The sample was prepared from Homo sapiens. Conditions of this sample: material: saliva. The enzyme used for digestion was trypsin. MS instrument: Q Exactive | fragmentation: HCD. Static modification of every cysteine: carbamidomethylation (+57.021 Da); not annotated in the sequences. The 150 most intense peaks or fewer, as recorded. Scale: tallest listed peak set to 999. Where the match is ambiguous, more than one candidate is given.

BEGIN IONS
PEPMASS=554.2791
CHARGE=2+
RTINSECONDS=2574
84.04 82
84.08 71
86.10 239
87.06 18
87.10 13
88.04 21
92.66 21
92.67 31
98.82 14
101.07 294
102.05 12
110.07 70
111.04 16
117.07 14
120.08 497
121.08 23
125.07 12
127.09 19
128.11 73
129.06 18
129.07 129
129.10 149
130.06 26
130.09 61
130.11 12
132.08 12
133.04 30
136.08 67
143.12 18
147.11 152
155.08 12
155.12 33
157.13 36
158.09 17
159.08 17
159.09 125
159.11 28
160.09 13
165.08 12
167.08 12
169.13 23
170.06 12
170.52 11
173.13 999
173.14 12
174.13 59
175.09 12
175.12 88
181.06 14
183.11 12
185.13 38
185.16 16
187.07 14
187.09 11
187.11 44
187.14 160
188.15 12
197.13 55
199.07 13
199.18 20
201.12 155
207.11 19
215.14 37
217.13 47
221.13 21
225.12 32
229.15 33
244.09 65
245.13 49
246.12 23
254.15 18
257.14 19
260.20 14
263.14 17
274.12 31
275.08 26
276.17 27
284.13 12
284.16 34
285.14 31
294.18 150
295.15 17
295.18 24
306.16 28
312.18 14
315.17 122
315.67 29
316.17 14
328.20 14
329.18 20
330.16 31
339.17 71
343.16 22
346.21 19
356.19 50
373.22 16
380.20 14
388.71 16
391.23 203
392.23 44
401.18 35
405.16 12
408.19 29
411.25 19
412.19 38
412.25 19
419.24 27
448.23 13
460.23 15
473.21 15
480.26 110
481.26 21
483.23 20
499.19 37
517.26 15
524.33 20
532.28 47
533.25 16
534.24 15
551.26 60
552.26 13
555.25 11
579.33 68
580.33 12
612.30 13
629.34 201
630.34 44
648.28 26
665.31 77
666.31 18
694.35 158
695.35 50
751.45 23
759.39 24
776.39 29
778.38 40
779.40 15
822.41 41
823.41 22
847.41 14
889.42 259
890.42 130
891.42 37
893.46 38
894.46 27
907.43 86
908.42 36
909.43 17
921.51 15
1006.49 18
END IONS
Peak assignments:
173.13	a2
120.08	immonium F
889.42	y7-H2O
86.10	immonium L/I
391.23	y3
201.12	b2
147.11	y1
294.18	y2
129.10	y1-H2O
890.42	y7-H2O iso1
907.43	y7
665.31	y5
84.08	immonium K-NH3
130.09	y1-NH3
551.26	y4
174.13	a2 iso1
245.13	int(PF)
217.13	int(PF-CO)
392.23	y3 iso1
778.38	y6
891.42	y7-H2O iso2
330.16	b3
133.04	immonium C(cam)
276.17	y2-H2O
275.08	int(NC)
648.28	y5-NH3
295.18	y2 iso1
121.08	immonium F iso1
666.31	y5 iso1
87.06	immonium N
373.22	y3-H2O
533.25	y4-H2O
534.24	y4-NH3
87.10	immonium L/I iso1
552.26	y4 iso1
130.11	y1-H2O iso1
183.11	b2-H2O
405.16	int(CPF)
Possible sequences:
1) TVT[Formyl]INCPFK	90%
Modified residues: formylation on T3 | Molecular formula: C49H78N12O15S | Theoretical neutral mass: 1106.5430 Da | Mass error: +0.6 ppm | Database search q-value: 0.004 | Organism: Homo sapiens | Measured neutral mass: 1106.544 Da | Stretches of unproven order: T1-V2